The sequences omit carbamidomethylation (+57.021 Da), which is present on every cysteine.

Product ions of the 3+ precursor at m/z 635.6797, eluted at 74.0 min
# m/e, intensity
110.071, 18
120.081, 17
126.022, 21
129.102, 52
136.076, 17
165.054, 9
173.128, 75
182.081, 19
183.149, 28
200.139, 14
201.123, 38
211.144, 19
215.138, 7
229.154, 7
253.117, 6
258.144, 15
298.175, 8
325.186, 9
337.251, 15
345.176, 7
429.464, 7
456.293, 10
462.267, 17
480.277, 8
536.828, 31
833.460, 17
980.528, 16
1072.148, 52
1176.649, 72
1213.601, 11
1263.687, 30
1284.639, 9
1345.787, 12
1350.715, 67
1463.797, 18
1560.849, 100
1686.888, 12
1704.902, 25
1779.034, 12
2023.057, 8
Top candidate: SLGSPLSSPVFPRAGFGTK
P(correct): 99%
Not ruled out: none close
Molecular formula: C87H137N23O25
Monoisotopic mass: 1904.0156 Da
Error: +0.9 ppm
Intensity explained: 66%
Bond coverage: 9 of 18
Protein: Desmin (Des, P31001)
Species: Mus musculus
Neutral mass: 1904.017 Da
Fragment matches:
833.46,y8+
980.53,y9+
1176.65,y11+
1263.69,y12+
1350.72,y13+
1463.80,y14+
1560.85,y15+
1704.90,y17+
201.12,b2+
258.14,b3+
345.18,b4+
129.10,y1-H2O+
1686.89,y17-H2O+
173.13,a2+
183.15,int. PL-CO
211.14,int. PL
298.18,int. SPL
120.08,F immonium

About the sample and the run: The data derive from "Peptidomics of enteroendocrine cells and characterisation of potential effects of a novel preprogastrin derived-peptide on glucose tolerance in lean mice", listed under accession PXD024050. The origin of the sample is Mus musculus. Note that the peptides were measured with no protease digestion. Spectrometer: Q Exactive.